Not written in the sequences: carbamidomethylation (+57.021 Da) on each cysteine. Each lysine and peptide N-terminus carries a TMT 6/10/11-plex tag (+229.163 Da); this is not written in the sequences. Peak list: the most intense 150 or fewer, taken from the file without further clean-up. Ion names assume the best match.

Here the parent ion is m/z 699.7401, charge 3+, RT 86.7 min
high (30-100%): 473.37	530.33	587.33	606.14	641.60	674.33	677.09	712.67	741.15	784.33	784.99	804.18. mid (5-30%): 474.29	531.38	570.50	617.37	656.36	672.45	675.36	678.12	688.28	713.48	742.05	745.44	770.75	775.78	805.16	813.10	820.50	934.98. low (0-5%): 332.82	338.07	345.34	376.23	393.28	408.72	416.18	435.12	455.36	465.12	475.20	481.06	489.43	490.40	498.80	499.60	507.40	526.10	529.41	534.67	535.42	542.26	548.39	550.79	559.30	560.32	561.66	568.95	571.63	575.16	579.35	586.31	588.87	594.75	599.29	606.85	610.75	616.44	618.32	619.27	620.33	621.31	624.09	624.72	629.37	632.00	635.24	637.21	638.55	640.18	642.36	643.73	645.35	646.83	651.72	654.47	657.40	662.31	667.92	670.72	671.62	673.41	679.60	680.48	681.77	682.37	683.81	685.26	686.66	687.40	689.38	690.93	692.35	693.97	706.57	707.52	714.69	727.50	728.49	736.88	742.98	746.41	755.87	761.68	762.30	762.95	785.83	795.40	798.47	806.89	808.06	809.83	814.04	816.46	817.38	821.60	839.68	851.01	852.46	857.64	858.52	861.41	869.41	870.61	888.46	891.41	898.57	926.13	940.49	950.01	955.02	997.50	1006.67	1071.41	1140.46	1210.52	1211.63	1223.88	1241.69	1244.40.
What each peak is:
- 376.23: y1
- 473.37: y2
- 530.33: y3
- 617.37: y4
- 674.33: y5
- 745.44: y6
- 816.46: y7
- 570.50: b11^2
- 606.14: b12^2
- 641.60: b13^2
- 677.09: b14^2
- 712.67: b15^2
- 741.15: b16^2
- 784.33: b17^2
- 813.10: b18^2
- 656.36: y5-18
- 727.50: y6-18
- 798.47: y7-18
- 667.92: b14-18^2
- 804.18: b18-18^2
- 852.46: b19-18^2
- 474.29: y2 M+1
- 531.38: y3 M+1
- 618.32: y4 M+1
- 675.36: y5 M+1
- 728.49: y6-18 M+1
- 746.41: y6 M+1
- 817.38: y7 M+1
Likeliest peptide: LAGASPATVAAAAAAGSGPK
Match confidence: confident, 99%
Mods: only the fixed ones; Formula: C86[13C]8H159N23[15N]2O28; Intensity explained: 68%; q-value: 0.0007; Protein: Protein flightless-1 homolog (FLII, Q13045); Organism: Homo sapiens; Observed mass: 2096.198 Da; Order taken from the database: L1-A11

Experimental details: Sampled organism(s): Homo sapiens. Recorded for this sample: fraction: 18. Digestion protease: trypsin. Instrument: Orbitrap Fusion Lumos; fragmentation: CID. Fragment m/z values are accurate only to about 0.5.